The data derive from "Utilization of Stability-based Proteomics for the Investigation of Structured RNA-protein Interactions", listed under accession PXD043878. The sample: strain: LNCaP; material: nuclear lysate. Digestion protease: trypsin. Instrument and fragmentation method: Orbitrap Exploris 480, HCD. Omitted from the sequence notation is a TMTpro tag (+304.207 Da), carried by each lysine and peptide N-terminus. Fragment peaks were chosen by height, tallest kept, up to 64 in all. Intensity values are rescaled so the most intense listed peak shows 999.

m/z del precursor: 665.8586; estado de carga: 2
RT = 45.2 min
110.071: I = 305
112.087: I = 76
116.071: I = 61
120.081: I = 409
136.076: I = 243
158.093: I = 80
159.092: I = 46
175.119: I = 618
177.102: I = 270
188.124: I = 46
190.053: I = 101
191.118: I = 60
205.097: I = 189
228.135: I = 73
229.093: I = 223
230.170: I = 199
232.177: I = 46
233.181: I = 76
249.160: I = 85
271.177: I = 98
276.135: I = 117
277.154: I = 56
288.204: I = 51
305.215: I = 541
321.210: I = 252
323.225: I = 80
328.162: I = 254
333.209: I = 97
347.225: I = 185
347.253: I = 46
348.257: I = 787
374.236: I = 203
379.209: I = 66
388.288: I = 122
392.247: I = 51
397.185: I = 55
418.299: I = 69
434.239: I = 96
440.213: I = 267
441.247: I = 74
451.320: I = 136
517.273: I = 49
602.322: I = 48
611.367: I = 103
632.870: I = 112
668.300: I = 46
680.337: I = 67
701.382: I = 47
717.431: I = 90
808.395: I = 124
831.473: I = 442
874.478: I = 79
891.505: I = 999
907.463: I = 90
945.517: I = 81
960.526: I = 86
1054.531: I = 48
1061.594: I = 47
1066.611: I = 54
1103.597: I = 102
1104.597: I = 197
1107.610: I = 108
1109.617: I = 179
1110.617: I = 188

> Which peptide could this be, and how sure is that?
1. C[Dioxidation]NNVLYIR (0.90)

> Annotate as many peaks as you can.
* 112.09 = imm R-NH3
* 136.08 = imm Y
* 158.09 = y1-NH3
* 175.12 = y1
* 271.18 = y2-NH3
* 288.20 = y2
* 305.22 = tag ion
* 328.16 = internal NNV
* 434.24 = y3-NH3
* 440.21 = b1
* 441.25 = internal NNVL
* 668.30 = b3
* 874.48 = y7-NH3
* 891.51 = y7

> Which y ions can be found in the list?
y1, y2 and y7.

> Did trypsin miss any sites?
No.

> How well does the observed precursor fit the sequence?
Calculation gives m/z 665.8591, hence an error of -0.7 ppm.

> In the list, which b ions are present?
b1 and b3.